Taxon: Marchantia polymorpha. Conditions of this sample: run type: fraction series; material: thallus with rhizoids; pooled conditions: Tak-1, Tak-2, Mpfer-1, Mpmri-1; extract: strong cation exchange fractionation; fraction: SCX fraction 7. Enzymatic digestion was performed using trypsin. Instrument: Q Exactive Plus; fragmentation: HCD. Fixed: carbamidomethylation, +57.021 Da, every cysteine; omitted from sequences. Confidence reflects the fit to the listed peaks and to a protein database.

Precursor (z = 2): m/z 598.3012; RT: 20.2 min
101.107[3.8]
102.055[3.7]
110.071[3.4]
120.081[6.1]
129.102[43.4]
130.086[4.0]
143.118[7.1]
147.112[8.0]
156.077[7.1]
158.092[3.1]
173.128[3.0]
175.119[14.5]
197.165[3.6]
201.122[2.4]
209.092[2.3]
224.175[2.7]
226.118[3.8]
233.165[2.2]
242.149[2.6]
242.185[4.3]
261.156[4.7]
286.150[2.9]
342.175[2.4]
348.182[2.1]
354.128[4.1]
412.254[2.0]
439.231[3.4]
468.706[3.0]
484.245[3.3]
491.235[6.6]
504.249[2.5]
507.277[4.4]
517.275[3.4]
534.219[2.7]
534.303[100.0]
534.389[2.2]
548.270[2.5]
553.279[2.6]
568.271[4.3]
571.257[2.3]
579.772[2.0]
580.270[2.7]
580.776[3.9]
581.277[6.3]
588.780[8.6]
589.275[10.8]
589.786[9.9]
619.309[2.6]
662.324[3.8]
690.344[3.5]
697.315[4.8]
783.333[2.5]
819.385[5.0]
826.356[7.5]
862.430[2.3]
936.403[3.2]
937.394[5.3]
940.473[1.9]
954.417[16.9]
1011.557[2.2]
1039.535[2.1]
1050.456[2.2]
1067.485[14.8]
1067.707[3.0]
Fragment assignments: y1 +R 175.119, y3 +YT 439.231, y4 +E 568.271, y5 +E 697.315, y6 +E 826.356, y7 +Q 954.417, b2 +KL 242.185, y1-NH3 158.092, y7-H2O 936.403, y7-NH3 937.394, y7-H2O(2+) 468.706, b2-H2O 224.175, a1 101.107, precursor-NH3(2+) 589.786, E immonium 102.055
Candidates, best first:
#1 KLQEEEYTR (99%)
Calculated monoisotopic mass: 1194.5881 Da | Precursor mass error: -0.2 ppm | Cleavages seen: 6 of 8 | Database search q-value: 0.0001 | Precursor neutral mass: 1194.588 Da